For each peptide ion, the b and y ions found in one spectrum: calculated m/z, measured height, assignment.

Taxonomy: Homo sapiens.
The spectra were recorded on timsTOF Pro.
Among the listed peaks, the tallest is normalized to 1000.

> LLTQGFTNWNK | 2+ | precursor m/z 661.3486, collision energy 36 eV
1095.522:415 "y9"
994.474:340 "y8"
866.416:1000 "y7"
809.394:465 "y6"
662.326:434 "y5"
561.278:377 "y4"
456.282:572 "b4"
447.235:352 "y3"
227.175:428 "b2"

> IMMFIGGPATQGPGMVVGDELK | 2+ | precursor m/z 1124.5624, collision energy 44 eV
1498.757:61 "y15"
1330.667:155 "y13"
1229.620:344 "y12"
1204.585:365 "b12"
1147.564:311 "b11"
1101.561:696 "y11"
1044.539:446 "y10"
1019.505:514 "b10"
947.487:480 "y9"
918.458:446 "b9"
759.425:365 "y7"
750.368:534 "b7"
693.346:635 "b6"
660.356:521 "y6"
636.325:338 "b5"
561.288:473 "y5"
523.241:1000 "b4"
389.239:399 "y3"
376.172:683 "b3"

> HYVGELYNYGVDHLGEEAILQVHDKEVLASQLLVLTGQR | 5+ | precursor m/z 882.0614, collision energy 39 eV
1505.223:89 "b26 2+"
899.567:921 "y8"
786.483:1000 "y7"
774.349:683 "b13 2+"
699.346:505 "b6"
673.399:485 "y6"
574.331:921 "y5"
461.247:693 "y4"

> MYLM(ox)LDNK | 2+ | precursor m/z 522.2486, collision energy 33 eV
912.450:645 "y7"
749.386:439 "y6"
636.302:368 "y5"
555.231:510 "b4"
489.267:574 "y4"
376.183:1000 "y3"

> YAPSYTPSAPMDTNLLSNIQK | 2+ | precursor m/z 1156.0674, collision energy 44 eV
1030.589:537 "y9"
938.425:833 "b9"
702.414:565 "y6"
683.304:1000 "b6"
589.330:491 "y5"
582.256:444 "b5"